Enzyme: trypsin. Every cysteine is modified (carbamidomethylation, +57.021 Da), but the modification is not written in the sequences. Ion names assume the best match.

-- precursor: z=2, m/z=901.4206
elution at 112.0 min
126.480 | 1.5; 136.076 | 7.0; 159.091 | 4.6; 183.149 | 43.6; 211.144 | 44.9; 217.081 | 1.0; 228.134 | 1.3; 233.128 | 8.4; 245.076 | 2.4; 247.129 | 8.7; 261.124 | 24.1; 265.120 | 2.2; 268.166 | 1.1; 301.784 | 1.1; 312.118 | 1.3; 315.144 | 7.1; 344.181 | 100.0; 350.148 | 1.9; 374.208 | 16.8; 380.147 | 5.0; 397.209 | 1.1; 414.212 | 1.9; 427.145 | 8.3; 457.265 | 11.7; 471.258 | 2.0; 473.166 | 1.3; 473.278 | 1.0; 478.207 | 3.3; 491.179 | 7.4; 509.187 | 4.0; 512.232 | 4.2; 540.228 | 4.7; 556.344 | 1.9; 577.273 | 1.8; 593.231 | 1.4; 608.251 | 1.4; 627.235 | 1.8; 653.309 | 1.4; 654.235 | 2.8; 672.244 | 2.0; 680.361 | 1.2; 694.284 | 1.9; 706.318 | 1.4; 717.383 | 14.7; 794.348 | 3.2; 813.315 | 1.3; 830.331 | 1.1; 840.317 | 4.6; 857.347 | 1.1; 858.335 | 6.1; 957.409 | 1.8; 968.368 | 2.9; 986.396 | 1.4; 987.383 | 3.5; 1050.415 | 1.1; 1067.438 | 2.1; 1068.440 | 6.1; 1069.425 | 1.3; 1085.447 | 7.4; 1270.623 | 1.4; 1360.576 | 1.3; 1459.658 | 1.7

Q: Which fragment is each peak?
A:
* 247.13 = y2 +LD
* 344.18 = y3 +P
* 457.27 = y4 +L
* 717.38 = y6 +PY
* 509.19 = b4
* 672.24 = b5 +Y
* 858.34 = b6 +W
* 986.40 = b7 +Q
* 1085.45 = b8 +V
* 491.18 = b4-H2O
* 654.24 = b5-H2O
* 840.32 = b6-H2O
* 968.37 = b7-H2O
* 1067.44 = b8-H2O
* 1068.44 = b8-NH3
* 265.12 = a2
* 830.33 = a6
* 183.15 = int. LP-CO
* 211.14 = int. LP
* 217.08 = int. TD
* 228.13 = int. QV
* 233.13 = int. PY-CO
* 261.12 = int. PY
* 315.14 = int. WQ
* 350.15 = int. YW
* 374.21 = int. PYL
* 380.15 = int. YTD
* 414.21 = int. WQV
* 471.26 = int. PYLP
* 473.28 = int. VPYL
* 478.21 = int. YWQ
* 577.27 = int. YWQV
* 593.23 = int. DYWQ
* 136.08 = Y immonium
* 159.09 = W immonium

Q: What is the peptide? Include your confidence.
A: EYTDYWQVPYLPLD - 99%

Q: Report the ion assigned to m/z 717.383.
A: Identity of m/z 717.383: y6 - the last 6 residues (PYLPLD), charge 1+.

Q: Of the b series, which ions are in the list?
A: b4, b5, b6, b7 and b8.

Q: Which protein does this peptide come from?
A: 2-isopropylmalate synthase (SMACR_05453, A0A8S8ZLV2), residues 361 to 374.

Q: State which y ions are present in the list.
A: y2, y3, y4 and y6.